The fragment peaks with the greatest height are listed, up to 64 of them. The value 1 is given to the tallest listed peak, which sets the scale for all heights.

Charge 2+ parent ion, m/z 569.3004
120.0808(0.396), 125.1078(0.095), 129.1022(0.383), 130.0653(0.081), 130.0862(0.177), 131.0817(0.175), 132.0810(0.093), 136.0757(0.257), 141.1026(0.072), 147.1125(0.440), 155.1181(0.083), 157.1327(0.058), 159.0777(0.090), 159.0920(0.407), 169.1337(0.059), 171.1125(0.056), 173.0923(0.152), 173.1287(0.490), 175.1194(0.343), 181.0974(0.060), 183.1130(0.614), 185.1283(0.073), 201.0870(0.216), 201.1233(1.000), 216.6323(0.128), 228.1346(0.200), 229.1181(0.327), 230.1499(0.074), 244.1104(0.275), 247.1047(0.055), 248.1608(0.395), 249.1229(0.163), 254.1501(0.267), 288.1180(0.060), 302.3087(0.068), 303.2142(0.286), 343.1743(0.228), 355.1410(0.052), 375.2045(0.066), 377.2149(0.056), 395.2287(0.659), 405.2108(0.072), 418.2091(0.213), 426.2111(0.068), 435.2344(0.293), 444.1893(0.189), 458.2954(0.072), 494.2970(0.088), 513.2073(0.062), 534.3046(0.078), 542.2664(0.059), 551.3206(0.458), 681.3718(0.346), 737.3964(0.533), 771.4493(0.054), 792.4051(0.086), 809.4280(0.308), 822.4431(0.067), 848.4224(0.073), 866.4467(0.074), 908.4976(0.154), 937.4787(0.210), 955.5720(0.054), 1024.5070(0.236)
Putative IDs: {"LSAEWGVFTK": "99%"}
Modified residues: none
Chemical formula: C54H80N12O15
Calculated monoisotopic mass: 1136.5866 Da
Precursor error: -0.3 ppm
Backbone bonds with an ion: 9 of 9
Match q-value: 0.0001
Protein match: Renin-1 (Ren1, P06281)
Location: 54-63
Precursor neutral mass: 1136.586 Da
Peak annotations:
m/z 147.1125: y1
m/z 248.1608: y2
m/z 395.2287: y3
m/z 494.2970: y4
m/z 551.3206: y5
m/z 737.3964: y6
m/z 866.4467: y7
m/z 937.4787: y8
m/z 1024.5070: y9
m/z 201.1233: b2
m/z 129.1022: y1-H2O
m/z 130.0862: y1-NH3
m/z 230.1499: y2-H2O
m/z 377.2149: y3-H2O
m/z 848.4224: y7-H2O
m/z 183.1130: b2-H2O
m/z 254.1501: b3-H2O
m/z 173.1287: a2
m/z 131.0817: int. SA-CO
m/z 159.0777: int. SA
m/z 173.0923: int. AE-CO
m/z 201.0870: int. AE
m/z 244.1104: int. WG
m/z 249.1229: int. FT
m/z 288.1180: int. SAE
m/z 343.1743: int. WGV
m/z 405.2108: int. GVFT
m/z 444.1893: int. AEWG
m/z 120.0808: Imm-F
m/z 159.0920: Imm-W

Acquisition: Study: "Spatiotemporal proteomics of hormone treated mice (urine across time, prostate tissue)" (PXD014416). Sample organism: Mus musculus. Conditions of this sample: material: prostate; treatment: untreated; time: 8 weeks. Enzymatic digestion was performed using trypsin. MS/MS on Q Exactive, fragmentation by HCD.